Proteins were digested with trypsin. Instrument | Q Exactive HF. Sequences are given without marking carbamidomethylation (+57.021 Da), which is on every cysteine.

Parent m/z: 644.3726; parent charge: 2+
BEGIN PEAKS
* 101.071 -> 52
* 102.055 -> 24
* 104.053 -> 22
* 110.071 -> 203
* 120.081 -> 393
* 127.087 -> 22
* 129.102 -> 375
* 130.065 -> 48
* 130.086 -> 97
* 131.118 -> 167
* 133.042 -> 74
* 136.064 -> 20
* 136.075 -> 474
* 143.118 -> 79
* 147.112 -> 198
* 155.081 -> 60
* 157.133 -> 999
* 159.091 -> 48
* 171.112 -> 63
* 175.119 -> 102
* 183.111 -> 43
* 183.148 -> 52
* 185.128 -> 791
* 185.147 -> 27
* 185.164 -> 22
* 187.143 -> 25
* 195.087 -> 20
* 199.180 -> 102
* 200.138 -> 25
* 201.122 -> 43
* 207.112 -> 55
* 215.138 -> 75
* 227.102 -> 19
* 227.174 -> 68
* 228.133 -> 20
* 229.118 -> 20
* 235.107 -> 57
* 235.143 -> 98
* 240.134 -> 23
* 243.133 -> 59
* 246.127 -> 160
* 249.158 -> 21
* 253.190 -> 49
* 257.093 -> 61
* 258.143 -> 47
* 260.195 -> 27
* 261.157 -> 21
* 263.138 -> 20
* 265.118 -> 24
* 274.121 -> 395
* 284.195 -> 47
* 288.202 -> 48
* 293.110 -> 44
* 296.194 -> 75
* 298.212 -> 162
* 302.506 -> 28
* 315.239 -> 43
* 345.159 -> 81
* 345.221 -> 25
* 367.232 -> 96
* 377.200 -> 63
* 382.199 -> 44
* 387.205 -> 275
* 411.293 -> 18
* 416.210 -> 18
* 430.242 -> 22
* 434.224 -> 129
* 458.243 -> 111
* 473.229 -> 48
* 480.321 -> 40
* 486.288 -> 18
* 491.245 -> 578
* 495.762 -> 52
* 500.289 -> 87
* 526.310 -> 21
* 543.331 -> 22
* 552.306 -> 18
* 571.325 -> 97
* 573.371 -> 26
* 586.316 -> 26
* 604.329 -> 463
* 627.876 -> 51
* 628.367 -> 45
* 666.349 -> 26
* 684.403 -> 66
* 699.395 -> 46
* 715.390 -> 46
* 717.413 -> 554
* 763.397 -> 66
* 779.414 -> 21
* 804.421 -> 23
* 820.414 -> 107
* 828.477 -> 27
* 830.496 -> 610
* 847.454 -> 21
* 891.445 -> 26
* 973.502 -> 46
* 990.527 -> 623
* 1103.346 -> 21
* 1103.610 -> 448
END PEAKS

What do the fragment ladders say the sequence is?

Precursor: m/z 644.3726; charge: 2+; neutral mass: 1286.731 Da.

The y ladder begins at 19.018 (water plus a proton) and is read from the C-terminus:
y1 147.112: +128.094 = K
y3 377.200: +230.088 = maybe E + T; order not shown
y4 434.224: +57.024 = G
y5 491.245: +57.021 = G
y6 604.329: +113.084 = L/I
y7 717.413: +113.084 = L/I
y8 830.496: +113.083 = L/I
y9 990.527: +160.031 = C(+57.02)
y10 1103.610: +113.083 = L/I
The gap from the last y ion to the whole peptide (MH+) is 184.13, which corresponds to maybe A + L/I; order not shown

Stepping through the b ions from the N-terminus, beginning from a proton (1.007):
b2 185.128: +184.121 = maybe A + L/I; order not shown
b3 298.212: +113.084 = L/I
b4 458.243: +160.031 = C(+57.02)
b5 571.325: +113.082 = L/I
b6 684.403: +113.078 = L/I

So far the sequence reads [184.121 Da]LCLLLGG[230.088 Da]K, with masses in place of the unread parts. L stands for leucine or isoleucine, which have the same mass.

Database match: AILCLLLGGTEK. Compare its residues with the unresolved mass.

AI accounts for the 184.121 gap (calc. 184.121).
TE accounts for the 230.088 gap (calc. 230.090).
Whole peptide: calculated 1286.727 Da, measured 1286.731.

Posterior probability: 99%
What each peak is: y1+ at 147.112; y3+ at 377.200; y4+ at 434.224; y5+ at 491.245; y6+ at 604.329; y7+ at 717.413; y8+ at 830.496; y9+ at 990.527; y9++ at 495.762; y10+ at 1103.610; y10++ at 552.306; b2+ at 185.128; b3+ at 298.212; b4+ at 458.243; b5+ at 571.325; b6+ at 684.403; y1-H2O+ at 129.102; y1-NH3+ at 130.086; y2-H2O+ at 258.143; y4-H2O+ at 416.210; y5-H2O+ at 473.229; y6-H2O+ at 586.316; y9-NH3+ at 973.502; a2+ at 157.133; a5+ at 543.331; LG-CO internal at 143.118; LG internal at 171.112; IL-CO internal at 199.180; IL internal at 227.174; LGG internal at 228.133; LC-CO internal at 246.127; LC internal at 274.121; LLG internal at 284.195; ILC internal at 387.205; ILCL internal at 500.289; imm. E at 102.055; imm. C(cam) at 133.042